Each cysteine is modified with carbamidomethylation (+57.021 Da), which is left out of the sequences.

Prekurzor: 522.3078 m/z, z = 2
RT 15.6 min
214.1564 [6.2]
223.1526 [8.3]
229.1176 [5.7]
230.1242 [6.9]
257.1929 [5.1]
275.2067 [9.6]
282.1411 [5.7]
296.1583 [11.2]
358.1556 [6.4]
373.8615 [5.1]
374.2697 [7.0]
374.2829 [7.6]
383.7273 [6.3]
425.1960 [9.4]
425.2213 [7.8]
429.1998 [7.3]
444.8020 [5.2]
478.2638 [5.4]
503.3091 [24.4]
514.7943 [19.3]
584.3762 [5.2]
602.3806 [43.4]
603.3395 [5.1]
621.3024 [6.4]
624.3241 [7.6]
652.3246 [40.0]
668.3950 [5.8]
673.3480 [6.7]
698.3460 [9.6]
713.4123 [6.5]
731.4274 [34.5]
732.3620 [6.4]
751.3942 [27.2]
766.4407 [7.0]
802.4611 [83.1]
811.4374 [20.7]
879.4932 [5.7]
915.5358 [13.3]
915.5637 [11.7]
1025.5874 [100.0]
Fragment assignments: {"214.16": "a2", "229.12": "int EV", "257.19": "y2-H2O", "275.21": "y2", "296.16": "b3-NH3", "358.16": "int EVE", "374.27": "y3", "425.20": "b4-NH3", "503.31": "y4", "584.38": "y5-H2O", "602.38": "y5", "652.32": "b6-H2O", "713.41": "y6-H2O", "731.43": "y6", "751.39": "b7-H2O", "802.46": "y7", "879.49": "b8-H2O", "915.56": "y8"}
Putative IDs:
1. QLAEVEVKK [99%]
PTMs: none
Theoretical neutral mass: 1042.6023 Da
Error: -1.2 ppm
Share of listed intensity explained: 56%
Cleavages seen: 7 of 8
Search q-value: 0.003
From protein: Major vault protein (MVP, Q3SYU9)
Position in protein: 786-794
Taxon: Bos taurus
Measured neutral mass: 1042.601 Da
Cleavage: one end was not made by the enzyme
Residues whose order the peaks leave open: none

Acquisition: Sample source (organism): Bos taurus. Digestion: trypsin. The peptides were measured on timsTOF Pro.